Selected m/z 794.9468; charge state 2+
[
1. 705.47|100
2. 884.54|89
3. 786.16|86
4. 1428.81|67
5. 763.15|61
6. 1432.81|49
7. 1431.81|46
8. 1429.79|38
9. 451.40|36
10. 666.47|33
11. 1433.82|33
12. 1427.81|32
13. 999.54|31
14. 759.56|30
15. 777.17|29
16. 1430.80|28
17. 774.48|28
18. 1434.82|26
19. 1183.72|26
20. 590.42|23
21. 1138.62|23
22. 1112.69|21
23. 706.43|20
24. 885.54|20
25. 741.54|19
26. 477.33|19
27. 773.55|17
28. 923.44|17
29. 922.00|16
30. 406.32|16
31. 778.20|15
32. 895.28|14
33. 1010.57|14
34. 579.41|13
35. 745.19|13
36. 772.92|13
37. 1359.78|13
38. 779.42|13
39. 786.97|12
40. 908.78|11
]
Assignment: [TMTpro]-TALDSMSQK[TMTpro] - 99%
Modified residues: a TMTpro tag on the N-terminus and a TMTpro tag on K9; Chemical formula: C55[13C]14H119N13[15N]4O22S; Matched intensity: 51%; Neutral mass: 1587.879 Da; Residues the ladder does not order: S5-M6
Matched peaks: 705.47 = b4, 884.54 = y5, 786.16 = prec-H2O++, 451.40 = y1, 666.47 = y3, 999.54 = y6, 774.48 = b5-H2O, 1183.72 = y8, 590.42 = b3, 1138.62 = b8, 1112.69 = y7, 706.43 = b4 isotope, 885.54 = y5 isotope, 477.33 = b2, 923.44 = b6, 406.32 = b1, 1010.57 = b7, 579.41 = y2

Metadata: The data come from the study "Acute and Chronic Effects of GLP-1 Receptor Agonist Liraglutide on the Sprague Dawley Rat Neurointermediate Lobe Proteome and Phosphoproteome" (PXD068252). The sample was obtained from Rattus norvegicus. Conditions of this sample: material: neurointermediate lobe of pituitary; strain: Sprague Dawley; fraction: 10. Protease for the digest: trypsin. Tandem mass spectra were obtained on Orbitrap Fusion Lumos by means of CID fragmentation. Fragment m/z values are accurate only to about 0.5.